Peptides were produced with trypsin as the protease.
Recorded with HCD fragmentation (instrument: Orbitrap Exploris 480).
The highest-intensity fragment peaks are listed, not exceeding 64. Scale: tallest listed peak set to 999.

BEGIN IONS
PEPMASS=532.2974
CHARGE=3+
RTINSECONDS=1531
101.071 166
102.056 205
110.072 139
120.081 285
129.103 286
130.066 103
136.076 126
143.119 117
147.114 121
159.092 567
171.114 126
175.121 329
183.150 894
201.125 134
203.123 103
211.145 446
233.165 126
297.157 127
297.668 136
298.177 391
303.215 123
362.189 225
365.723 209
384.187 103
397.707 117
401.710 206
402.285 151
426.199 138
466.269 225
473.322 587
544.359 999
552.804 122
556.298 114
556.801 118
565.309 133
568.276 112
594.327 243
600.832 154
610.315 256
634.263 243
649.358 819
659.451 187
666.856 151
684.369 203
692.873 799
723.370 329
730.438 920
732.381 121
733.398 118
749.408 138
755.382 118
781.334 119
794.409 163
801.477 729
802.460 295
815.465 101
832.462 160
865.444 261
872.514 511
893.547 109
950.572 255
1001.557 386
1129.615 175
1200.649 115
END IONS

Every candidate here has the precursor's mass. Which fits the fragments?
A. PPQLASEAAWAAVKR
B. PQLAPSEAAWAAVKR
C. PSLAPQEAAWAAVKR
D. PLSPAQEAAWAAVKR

Answer D: PLSPAQEAAWAAVKR. The counts of b and y ions that match are 15 for A, 15 for B, 20 for C and 23 for D.

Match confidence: 0.99
Peak identities:
ion	m/z
Q immonium	101.071
E immonium	102.056
internal AV-28	143.119
W immonium	159.092
internal AV	171.114
y1	175.121
a2	183.150
internal LS	201.125
b2	211.145
internal PAQ	297.157
b3	298.177
y2	303.215
y6^2	365.723
internal SPAQ	384.187
y3	402.285
internal PAQE	426.199
b5	466.269
y4	473.322
y5	544.359
y10-17^2	556.801
y10^2	565.309
internal PAQEAA	568.276
b6	594.327
y11^2	600.832
y12^2	649.358
y13^2	692.873
b7	723.370
y6	730.438
b8	794.409
y7	801.477
b9	865.444
y8	872.514
y9	1001.557
y10	1129.615
y11	1200.649